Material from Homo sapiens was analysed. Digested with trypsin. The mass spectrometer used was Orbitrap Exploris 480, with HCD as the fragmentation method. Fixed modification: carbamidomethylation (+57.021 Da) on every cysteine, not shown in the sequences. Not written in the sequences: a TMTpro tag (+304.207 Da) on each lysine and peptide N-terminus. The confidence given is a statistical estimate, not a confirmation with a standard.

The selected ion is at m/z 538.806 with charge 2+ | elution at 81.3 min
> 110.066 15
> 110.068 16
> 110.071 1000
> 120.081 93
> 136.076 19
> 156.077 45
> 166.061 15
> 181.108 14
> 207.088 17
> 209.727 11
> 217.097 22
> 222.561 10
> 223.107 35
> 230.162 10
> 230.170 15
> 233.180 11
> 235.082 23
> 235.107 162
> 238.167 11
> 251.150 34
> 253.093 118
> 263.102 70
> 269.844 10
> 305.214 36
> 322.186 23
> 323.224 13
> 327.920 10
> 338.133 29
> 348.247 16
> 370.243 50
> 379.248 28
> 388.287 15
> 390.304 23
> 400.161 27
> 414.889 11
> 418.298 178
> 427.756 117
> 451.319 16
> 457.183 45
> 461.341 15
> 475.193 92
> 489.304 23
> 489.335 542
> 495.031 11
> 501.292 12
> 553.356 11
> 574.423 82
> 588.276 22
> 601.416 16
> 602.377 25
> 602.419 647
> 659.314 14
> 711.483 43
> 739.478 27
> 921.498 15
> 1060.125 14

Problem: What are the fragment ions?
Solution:
y2 +FG 223.107
y3 +N[Deamidated] 338.133
y4 +H 475.193
y5 +L 588.276
y6 +A 659.314
b1 +L 418.298
b2 +A 489.335
b3 +L 602.419
b4 +H 739.478
b4++ 370.243
b5++ +N[Deamidated] 427.756
b6++ +F 501.292
y4-H2O 457.183
a1 390.304
a2 461.341
a3 574.423
a4 711.483
int N[Deamidated]F-CO 235.107
int LH 251.150
int HN[Deamidated] 253.093
int N[Deamidated]F 263.102
int ALH 322.186
int HN[Deamidated]F 400.161
Imm-H 110.071
Imm-F 120.081
intact tag 305.214

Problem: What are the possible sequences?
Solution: LALHN[Deamidated]FG
Probability correct: 99%

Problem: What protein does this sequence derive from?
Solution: Nuclear transport factor 2 (NUTF2, P61970), residues 121 to 127.